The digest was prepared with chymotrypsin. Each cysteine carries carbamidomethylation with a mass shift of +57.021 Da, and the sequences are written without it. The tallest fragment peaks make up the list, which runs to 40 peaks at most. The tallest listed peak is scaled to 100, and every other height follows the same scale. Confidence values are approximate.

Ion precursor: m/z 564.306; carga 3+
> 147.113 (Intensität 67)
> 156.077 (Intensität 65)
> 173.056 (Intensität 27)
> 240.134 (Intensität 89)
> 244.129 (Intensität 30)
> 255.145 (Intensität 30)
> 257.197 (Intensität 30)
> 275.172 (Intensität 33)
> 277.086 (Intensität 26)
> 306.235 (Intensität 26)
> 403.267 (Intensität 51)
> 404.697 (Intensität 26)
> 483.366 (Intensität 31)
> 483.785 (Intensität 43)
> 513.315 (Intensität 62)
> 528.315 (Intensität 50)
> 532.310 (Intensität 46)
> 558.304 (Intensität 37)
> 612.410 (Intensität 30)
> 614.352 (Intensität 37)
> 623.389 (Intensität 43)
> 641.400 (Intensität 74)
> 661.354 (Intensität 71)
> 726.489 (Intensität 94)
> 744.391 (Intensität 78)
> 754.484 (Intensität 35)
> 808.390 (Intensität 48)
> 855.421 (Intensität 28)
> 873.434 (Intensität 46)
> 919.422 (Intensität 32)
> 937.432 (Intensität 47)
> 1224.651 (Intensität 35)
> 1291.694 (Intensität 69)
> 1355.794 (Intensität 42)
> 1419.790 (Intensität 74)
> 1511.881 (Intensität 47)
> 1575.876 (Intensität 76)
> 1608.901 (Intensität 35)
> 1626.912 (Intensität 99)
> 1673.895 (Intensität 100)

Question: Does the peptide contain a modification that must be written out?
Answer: Yes. Present: oxidation on M9.

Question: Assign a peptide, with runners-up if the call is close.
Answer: DGVKKLIEM[+15.9949]EEKQK
Confidence: 99%

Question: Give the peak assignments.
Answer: 726.489 a7, 744.391 y6-CH4SO, 1575.876 y13, 641.400 b6, 1419.790 y11, 661.354 y5, 1291.694 y10, 147.113 y1, 403.267 y3, 528.315 b5, 808.390 y6, 1511.881 y13-CH4SO, 937.432 y7, 873.434 y7-CH4SO, 532.310 y4, 623.389 b6-H2O, 1355.794 y11-CH4SO, 558.304 precursor-H2O^3+, 754.484 b7, 1224.651 b11-CH4SO, 275.172 y2, 919.422 y7-H2O, 483.366 int KKLI, 244.129 a3, 257.197 int KK, 173.056 b2, 277.086 int EM[+15.9949], 404.697 y6^2+